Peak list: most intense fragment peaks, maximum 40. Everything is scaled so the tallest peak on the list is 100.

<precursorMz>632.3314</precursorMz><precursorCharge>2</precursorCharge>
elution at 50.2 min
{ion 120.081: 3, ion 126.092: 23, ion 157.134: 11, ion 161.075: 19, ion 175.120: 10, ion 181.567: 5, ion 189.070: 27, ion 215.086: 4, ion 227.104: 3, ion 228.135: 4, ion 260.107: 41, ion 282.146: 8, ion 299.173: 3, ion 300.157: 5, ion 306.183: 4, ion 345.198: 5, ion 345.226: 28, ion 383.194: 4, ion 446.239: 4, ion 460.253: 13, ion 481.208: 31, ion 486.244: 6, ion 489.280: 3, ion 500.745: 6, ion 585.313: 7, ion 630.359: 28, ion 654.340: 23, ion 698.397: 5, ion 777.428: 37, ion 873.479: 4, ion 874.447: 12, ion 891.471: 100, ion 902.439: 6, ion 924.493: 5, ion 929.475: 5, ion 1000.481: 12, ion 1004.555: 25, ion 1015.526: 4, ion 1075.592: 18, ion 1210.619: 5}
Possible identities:
1. GMAINFK(+42.01)DK(+42.01)R 90%
Chemical formula: C55H90N16O16S | Precursor error: +3.2 ppm | Bonds covered: 8 of 9 | Source protein: DNA-directed RNA polymerase I subunit RPA135 (RPA135, P22138) | Residues: 435-444 | Species: Saccharomyces cerevisiae | Order not fixed by the main ion series: G1-M2
Peak annotations: 120.081 imm F; 126.092 imm K(ac)-NH3; 161.075 a2; 175.120 y1; 189.070 b2; 228.135 int. IN; 260.107 b3; 299.173 int. AIN; 345.226 y2; 446.239 y6^2; 460.253 y3; 630.359 y4; 777.428 y5; 874.447 y6-NH3; 891.471 y6; 1004.555 y7; 1075.592 y8

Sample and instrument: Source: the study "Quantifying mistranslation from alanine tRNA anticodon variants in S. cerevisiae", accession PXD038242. The sample is from Saccharomyces cerevisiae. The study measures how much alanine is wrongly incorporated into yeast proteins when cells express one of 57 alanine tRNAs with altered anticodons. Each strain carries a single-copy plasmid with one tRNA variant under doxycycline induction, and the proteome is analysed by LC-MS/MS to detect substitutions of the codon-specified amino acid by alanine. Sample conditions: material: cells; medium: medium lacking leucine and uracil. Digestion protease: trypsin. Spectra were recorded on Orbitrap Eclipse using HCD fragmentation.